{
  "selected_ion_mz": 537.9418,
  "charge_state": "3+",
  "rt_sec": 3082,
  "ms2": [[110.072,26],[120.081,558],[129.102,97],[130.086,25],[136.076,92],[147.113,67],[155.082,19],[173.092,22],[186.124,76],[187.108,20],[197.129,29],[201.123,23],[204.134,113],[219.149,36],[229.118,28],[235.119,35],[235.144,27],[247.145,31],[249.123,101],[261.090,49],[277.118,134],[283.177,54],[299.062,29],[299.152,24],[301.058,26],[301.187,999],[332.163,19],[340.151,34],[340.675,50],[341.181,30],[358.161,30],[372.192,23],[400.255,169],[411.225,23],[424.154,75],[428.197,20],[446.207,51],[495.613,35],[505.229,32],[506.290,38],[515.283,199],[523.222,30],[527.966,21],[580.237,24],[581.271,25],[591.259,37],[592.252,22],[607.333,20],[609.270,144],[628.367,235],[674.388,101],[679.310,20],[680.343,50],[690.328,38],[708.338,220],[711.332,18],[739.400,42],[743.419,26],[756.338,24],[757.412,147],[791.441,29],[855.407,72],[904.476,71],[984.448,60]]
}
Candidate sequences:
1. GKMEYVFELDVPGK (confidence 99%)
Calculated monoisotopic mass: 1610.8014 Da; Precursor error: +1.3 ppm; Organism: Homo sapiens; Neutral mass: 1610.804 Da
Peak labels: 301.187 [y3]; 120.081 [imm F]; 628.367 [y6]; 708.338 [b6]; 515.283 [y5]; 400.255 [y4]; 757.412 [y7]; 609.270 [b5]; 277.118 [internal-FE]; 204.134 [y2]; 249.123 [internal-FE-CO]; 129.102 [y1-H2O]; 136.076 [imm Y]; 186.124 [b2]; 424.154 [internal-MEY]; 855.407 [b7]; 904.476 [y8]; 147.113 [y1]; 984.448 [b8]; 283.177 [y3-H2O]; 446.207 [b4]; 680.343 [a6]; 261.090 [internal-ME]; 739.400 [y7-H2O]; 690.328 [b6-H2O]; 591.259 [b5-H2O]; 219.149 [internal-VF-CO]; 340.151 [internal-ELD-H2O]; 505.229 [internal-FELD]; 247.145 [internal-VF]; 358.161 [internal-ELD]; 523.222 [internal-MEYV]; 197.129 [internal-VP]; 229.118 [internal-LD]; 130.086 [y1-NH3]; 299.152 [b3-H2O]; 201.123 [internal-LD-CO]; 187.108 [y2-NH3]; 428.197 [b4-H2O]; 155.082 [internal-PG]

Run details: organism=Homo sapiens. The protein sample was treated with trypsin for digestion. Peptide fragmentation: HCD.